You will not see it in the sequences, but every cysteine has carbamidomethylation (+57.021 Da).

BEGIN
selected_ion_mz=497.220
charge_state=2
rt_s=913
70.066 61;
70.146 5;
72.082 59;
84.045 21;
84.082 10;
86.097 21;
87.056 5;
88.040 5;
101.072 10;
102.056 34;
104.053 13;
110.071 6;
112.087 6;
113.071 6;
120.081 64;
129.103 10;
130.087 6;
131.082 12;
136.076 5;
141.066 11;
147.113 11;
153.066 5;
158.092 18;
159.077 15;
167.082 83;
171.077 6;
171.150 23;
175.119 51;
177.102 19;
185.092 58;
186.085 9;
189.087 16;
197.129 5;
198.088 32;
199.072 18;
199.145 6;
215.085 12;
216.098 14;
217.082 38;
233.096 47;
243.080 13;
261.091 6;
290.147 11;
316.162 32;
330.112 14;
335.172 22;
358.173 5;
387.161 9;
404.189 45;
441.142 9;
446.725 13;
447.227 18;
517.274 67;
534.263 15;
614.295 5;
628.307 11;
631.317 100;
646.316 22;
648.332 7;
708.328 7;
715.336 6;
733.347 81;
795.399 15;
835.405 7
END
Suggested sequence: EMSELNDR
Certainty: 99%
Elemental formula: C38H64N12O17S | Intensity explained: 37% | Backbone bonds with an ion: 6 of 7
Interpreted peaks: 733.35 is y6+; 517.27 is y4+; 175.12 is y1+; 233.10 is a2+; 404.19 is y3+; 102.06 is a1+; 646.32 is y5+; 86.10 is imm L/I; 84.05 is imm E-H2O; 158.09 is y1-NH3+; 330.11 is b3-H2O+; 243.08 is b2-H2O+; 104.05 is imm M; 290.15 is y2+; 628.31 is y5-H2O+; 387.16 is y3-NH3+; 261.09 is b2+; 112.09 is imm R-NH3; 715.34 is y6-H2O+; 88.04 is imm D; 87.06 is imm N; 358.17 is y6-H2O++
Probably co-isolated: ASGFPSTNGR (2+, m/z 497.24): 159.08 is b2+; 216.10 is b3+; 534.26 is y5+; 631.32 is y6+; 835.41 is y8+

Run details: The digest was prepared with trypsin. Fragmentation | HCD.